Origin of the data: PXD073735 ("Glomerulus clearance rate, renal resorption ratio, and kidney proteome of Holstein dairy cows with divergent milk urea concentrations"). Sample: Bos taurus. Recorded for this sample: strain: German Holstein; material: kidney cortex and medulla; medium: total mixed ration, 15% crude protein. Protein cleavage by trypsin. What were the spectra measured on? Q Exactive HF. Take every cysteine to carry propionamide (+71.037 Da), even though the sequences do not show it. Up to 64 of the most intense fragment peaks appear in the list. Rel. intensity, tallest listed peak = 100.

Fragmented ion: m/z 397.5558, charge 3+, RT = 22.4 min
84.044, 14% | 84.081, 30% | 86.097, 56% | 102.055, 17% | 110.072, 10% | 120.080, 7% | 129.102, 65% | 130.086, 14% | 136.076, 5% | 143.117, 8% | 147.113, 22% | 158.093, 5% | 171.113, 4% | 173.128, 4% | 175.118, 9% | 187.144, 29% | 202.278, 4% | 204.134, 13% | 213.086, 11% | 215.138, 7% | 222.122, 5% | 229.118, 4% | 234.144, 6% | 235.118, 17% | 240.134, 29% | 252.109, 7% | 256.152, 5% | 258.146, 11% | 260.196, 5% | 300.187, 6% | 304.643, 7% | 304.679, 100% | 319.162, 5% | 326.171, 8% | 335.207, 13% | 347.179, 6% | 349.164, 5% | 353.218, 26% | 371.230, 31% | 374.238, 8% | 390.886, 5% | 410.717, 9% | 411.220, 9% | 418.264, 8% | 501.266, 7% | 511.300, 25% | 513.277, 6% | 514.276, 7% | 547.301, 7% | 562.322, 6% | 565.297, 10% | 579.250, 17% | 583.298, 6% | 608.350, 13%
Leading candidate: EKIPDPHNLK
Conf.: firm
Monoisotopic mass: 1189.6455 Da
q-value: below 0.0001
Protein match: Oxaloacetate tautomerase FAHD1, mitochondrial (FAHD1, Q2HJ98)
Protein positions: 135-144
Measured neutral mass: 1189.646 Da
Residues the ladder does not order: E1-K2, P4-D5
Annotated peaks:
ion	m/z
y5²⁺	304.679
y1-H2O	129.102
imm L/I	86.097
b3	371.230
imm K-NH3	84.081
b2-H2O	240.134
b3-H2O	353.218
y4	511.300
y1	147.113
a1	102.055
int(PH)	235.118
y1-NH3	130.086
imm E-H2O	84.044
y5	608.350
int(PD)	213.086
b2	258.146
imm H	110.072
b5-H2O	565.297
y7²⁺ 13C	411.220
y7²⁺	410.717
y3	374.238
int(IPD)	326.171
int(HN)	252.109
b5	583.298
y2	260.196
y4²⁺	256.152
int(PHN)	349.164